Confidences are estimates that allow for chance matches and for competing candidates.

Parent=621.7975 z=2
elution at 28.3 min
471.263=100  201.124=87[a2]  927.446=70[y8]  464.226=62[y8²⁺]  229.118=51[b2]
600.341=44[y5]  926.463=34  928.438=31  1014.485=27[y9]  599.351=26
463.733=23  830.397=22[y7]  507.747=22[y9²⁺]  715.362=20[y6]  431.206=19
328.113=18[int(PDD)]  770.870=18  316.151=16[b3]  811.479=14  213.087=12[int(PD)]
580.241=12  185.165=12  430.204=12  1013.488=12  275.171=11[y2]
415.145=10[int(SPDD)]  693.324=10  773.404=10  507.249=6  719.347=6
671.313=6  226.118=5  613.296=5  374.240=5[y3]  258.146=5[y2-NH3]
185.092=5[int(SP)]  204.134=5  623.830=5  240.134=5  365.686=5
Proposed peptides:
- DLSPDDPQ(+0.98)VQK | probable, 95%
Modified residues: deamidation on Q8
Formula: C52H83N13O22
Theoretical neutral mass: 1241.5776 Da
Cleavages seen: 7 of 10
Protein match: Cystatin-M (CST6, Q15828)
Protein's organism: Homo sapiens

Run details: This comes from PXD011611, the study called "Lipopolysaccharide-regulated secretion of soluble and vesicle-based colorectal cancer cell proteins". The sample derives from Homo sapiens. Experimental condition: health: colorectal cancer. Cleaved with trypsin. Instrument: Q Exactive; fragmentation: HCD.